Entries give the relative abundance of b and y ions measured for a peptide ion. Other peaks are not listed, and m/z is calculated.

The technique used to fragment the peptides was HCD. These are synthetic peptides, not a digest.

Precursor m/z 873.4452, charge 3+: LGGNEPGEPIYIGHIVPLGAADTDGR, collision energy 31
171.113 / 100 "b2"
175.119 / 52 "y1"
228.134 / 75 "b3"
232.140 / 308 "y2"
342.177 / 181 "b4"
347.167 / 18 "y3"
448.215 / 183 "y4"
471.220 / 390 "b5"
486.741 / 134 "y10(2+)"
536.275 / 22 "y11(2+)"
563.242 / 33 "y5"
568.273 / 20 "b6"
625.294 / 17 "b7"
634.279 / 49 "y6"
661.347 / 50 "y13(2+)"
689.857 / 35 "y14(2+)"
705.316 / 36 "y7"
717.854 / 62 "b14(2+)"
746.399 / 31 "y15(2+)"
754.337 / 91 "b8"
762.338 / 148 "y8"
774.396 / 34 "b15(2+)"
823.930 / 28 "b16(2+)"
827.931 / 43 "y16(2+)"
875.422 / 53 "y9"
932.999 / 426 "y18(2+)"
964.473 / 138 "b10"
972.474 / 999 "y10"
997.521 / 35 "y19(2+)"
1026.031 / 64 "y20(2+)"
1071.543 / 360 "y11"
1074.558 / 785 "y21(2+)"
1184.627 / 137 "y12"
1321.686 / 66 "y13"
1378.707 / 182 "y14"
1491.791 / 51 "y15"
1654.855 / 32 "y16"

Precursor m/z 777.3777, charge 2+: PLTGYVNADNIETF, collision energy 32
166.086 / 850 "y1"
211.144 / 243 "b2"
267.134 / 999 "y2"
312.192 / 144 "b3"
369.213 / 97 "b4"
396.177 / 45 "y3"
532.277 / 378 "b5"
631.345 / 422 "b6"
745.388 / 216 "b7"
816.425 / 148 "b8"
931.452 / 282 "b9"
1045.495 / 588 "b10"
1158.579 / 214 "b11"
1287.622 / 83 "b12"

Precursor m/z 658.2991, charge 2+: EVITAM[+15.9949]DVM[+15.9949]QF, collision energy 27
166.086 / 999 "y1"
229.118 / 766 "b2"
294.145 / 333 "y2"
342.202 / 159 "b3"
441.180 / 337 "y3"
443.250 / 86 "b4"
514.287 / 81 "b5"
776.349 / 141 "b7"
802.311 / 66 "y6"
873.348 / 97 "y7"
875.418 / 205 "b8"
974.396 / 141 "y8"

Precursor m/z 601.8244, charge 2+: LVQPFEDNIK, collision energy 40
147.113 / 899 "y1"
213.160 / 871 "b2"
260.197 / 330 "y2"
341.218 / 222 "b3"
374.240 / 471 "y3"
383.193 / 44 "y6(2+)"
431.719 / 176 "y7(2+)"
489.267 / 586 "y4"
618.309 / 538 "y5"
765.378 / 438 "y6"
862.430 / 999 "y7"

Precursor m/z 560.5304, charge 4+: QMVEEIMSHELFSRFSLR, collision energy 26
175.119 / 58 "y1"
383.222 / 35 "y6(2+)"
431.235 / 137 "y10(3+)"
460.246 / 158 "y11(3+)"
503.926 / 242 "y12(3+)"
513.298 / 63 "y8(2+)"
541.621 / 422 "y13(3+)"
577.819 / 192 "y9(2+)"
584.635 / 775 "y14(3+)"
627.649 / 999 "y15(3+)"
646.349 / 140 "y10(2+)"
660.672 / 575 "y16(3+)"
689.865 / 484 "y11(2+)"
704.352 / 145 "y17(3+)"
755.385 / 407 "y12(2+)"
765.437 / 56 "y6"
811.927 / 142 "y13(2+)"
876.448 / 185 "y14(2+)"

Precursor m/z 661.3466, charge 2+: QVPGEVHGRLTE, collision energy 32
148.060 / 9 "y1"
228.134 / 105 "b2"
249.108 / 11 "y2"
356.690 / 33 "y6(2+)"
406.225 / 26 "y7(2+)"
470.746 / 21 "y8(2+)"
499.257 / 65 "y9(2+)"
547.783 / 999 "y10(2+)"
575.315 / 150 "y5"
597.317 / 38 "y11(2+)"
712.374 / 203 "y6"
811.442 / 101 "y7"
940.485 / 25 "y8"
997.506 / 78 "y9"
1094.559 / 777 "y10"

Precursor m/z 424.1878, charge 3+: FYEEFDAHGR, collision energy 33
175.119 / 200 "y1"
185.103 / 268 "y3(2+)"
220.622 / 307 "y4(2+)"
232.140 / 612 "y2"
278.135 / 212 "y5(2+)"
311.139 / 84 "b2"
351.670 / 300 "y6(2+)"
369.199 / 568 "y3"
416.191 / 83 "y7(2+)"
440.236 / 999 "y4"
480.712 / 59 "y8(2+)"
555.263 / 859 "y5"
562.244 / 25 "y9(2+)"
569.224 / 9 "b4"
702.332 / 644 "y6"
831.374 / 382 "y7"
960.417 / 125 "y8"

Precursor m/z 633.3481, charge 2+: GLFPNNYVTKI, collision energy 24
132.102 / 20 "y1"
171.113 / 103 "b2"
260.197 / 74 "y2"
318.181 / 213 "b3"
361.245 / 67 "y3"
415.234 / 8 "b4"
460.313 / 32 "y4"
474.761 / 759 "y8(2+)"
548.295 / 758 "y9(2+)"
567.801 / 174 "b10(2+)"
604.837 / 3 "y10(2+)"
623.376 / 19 "y5"
643.320 / 8 "b6"
737.419 / 19 "y6"
806.383 / 14 "b7"
851.462 / 39 "y7"
905.452 / 34 "b8"
948.515 / 999 "y8"
1006.499 / 39 "b9"
1095.583 / 96 "y9"
1134.594 / 21 "b10"

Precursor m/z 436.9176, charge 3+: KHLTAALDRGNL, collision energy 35
132.102 / 135 "y1"
240.650 / 29 "b4(2+)"
266.161 / 185 "b2"
276.169 / 82 "b5(2+)"
311.687 / 37 "b6(2+)"
344.193 / 26 "y6(2+)"
379.245 / 130 "b3"
459.267 / 168 "y4"
480.293 / 78 "b4"
551.330 / 202 "b5"
574.294 / 999 "y5"
589.325 / 92 "b11(2+)"
622.367 / 230 "b6"
687.378 / 691 "y6"
758.416 / 252 "y7"
829.453 / 93 "y8"
930.500 / 24 "y9"

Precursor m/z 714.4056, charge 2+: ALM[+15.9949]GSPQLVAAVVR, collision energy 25
175.119 / 52 "y1"
185.128 / 75 "b2"
274.187 / 82 "y2"
332.164 / 152 "b3"
373.256 / 64 "y3"
389.185 / 55 "b4"
428.274 / 1 "y8(2+)"
444.293 / 83 "y4"
476.217 / 369 "b5"
476.801 / 156 "y9(2+)"
515.330 / 230 "y5"
520.317 / 24 "y10(2+)"
573.270 / 7 "b6"
614.398 / 127 "y6"
622.345 / 313 "y12(2+)"
678.887 / 54 "y13(2+)"
701.329 / 19 "b7"
727.482 / 69 "y7"
814.413 / 31 "b8"
855.541 / 31 "y8"
913.481 / 42 "b9"
952.594 / 999 "y9"
984.518 / 16 "b10"
1039.626 / 73 "y10"
1055.555 / 13 "b11"
1096.647 / 290 "y11"
1154.624 / 13 "b12"
1243.683 / 36 "y12"
1253.692 / 7 "b13"

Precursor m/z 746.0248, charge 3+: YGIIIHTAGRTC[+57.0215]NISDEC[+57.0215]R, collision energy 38
175.119 / 418 "y1"
221.092 / 390 "b2"
334.176 / 776 "b3"
335.150 / 433 "y2"
447.260 / 140 "b4"
464.192 / 528 "y3"
666.251 / 163 "y5"
719.812 / 319 "y12(2+)"
770.336 / 779 "y13(2+)"
838.865 / 999 "y14(2+)"
893.378 / 72 "y7"
895.407 / 724 "y15(2+)"
951.949 / 304 "y16(2+)"
1037.002 / 83 "y18(2+)"
1154.457 / 121 "y9"

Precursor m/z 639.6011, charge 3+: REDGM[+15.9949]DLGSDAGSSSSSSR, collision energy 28
360.634 / 134 "b6(2+)"
417.177 / 143 "b7(2+)"
436.215 / 121 "y4"
445.687 / 222 "b8(2+)"
523.247 / 321 "y5"
546.717 / 255 "b10(2+)"
610.279 / 424 "y6"
697.311 / 284 "y7"
720.262 / 625 "b6"
754.333 / 999 "y8"
825.370 / 359 "y9"
833.346 / 310 "b7"
890.367 / 279 "b8"
940.397 / 157 "y10"
977.399 / 105 "b9"
1084.450 / 245 "y12"
1092.426 / 183 "b10"

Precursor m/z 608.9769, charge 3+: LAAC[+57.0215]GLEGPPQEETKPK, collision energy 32
147.113 / 39 "y1"
185.128 / 999 "b2"
244.166 / 610 "y2"
256.166 / 180 "b3"
372.261 / 108 "y3"
416.196 / 55 "b4"
473.218 / 139 "b5"
473.308 / 152 "y4"
478.756 / 139 "y8(2+)"
527.282 / 639 "y9(2+)"
555.793 / 458 "y10(2+)"
586.302 / 81 "b6"
602.351 / 136 "y5"
620.314 / 231 "y11(2+)"
676.856 / 117 "y12(2+)"
705.367 / 530 "y13(2+)"
715.344 / 26 "b7"
731.393 / 250 "y6"
772.366 / 205 "b8"
785.383 / 392 "y14(2+)"
820.901 / 556 "y15(2+)"
856.420 / 272 "y16(2+)"
859.452 / 112 "y7"
869.419 / 26 "b9"
956.505 / 592 "y8"
1053.557 / 380 "y9"
1094.530 / 14 "b11"
1110.579 / 498 "y10"
1239.622 / 219 "y11"
1352.706 / 17 "y12"
1409.727 / 71 "y13"

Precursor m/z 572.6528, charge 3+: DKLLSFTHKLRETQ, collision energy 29
147.076 / 154 "y1"
244.129 / 216 "b2"
248.124 / 15 "y2"
357.213 / 136 "b3"
387.727 / 34 "y6(2+)"
456.257 / 55 "y7(2+)"
470.297 / 35 "b4"
471.756 / 15 "b8(2+)"
506.780 / 55 "y8(2+)"
533.268 / 41 "y4"
535.803 / 21 "b9(2+)"
580.315 / 61 "y9(2+)"
623.831 / 290 "y10(2+)"
646.352 / 99 "y5"
680.373 / 685 "y11(2+)"
736.915 / 999 "y12(2+)"
774.447 / 83 "y6"
785.441 / 30 "b13(2+)"
805.445 / 14 "b7"
911.506 / 49 "y7"
1012.553 / 13 "y8"
1246.654 / 10 "y10"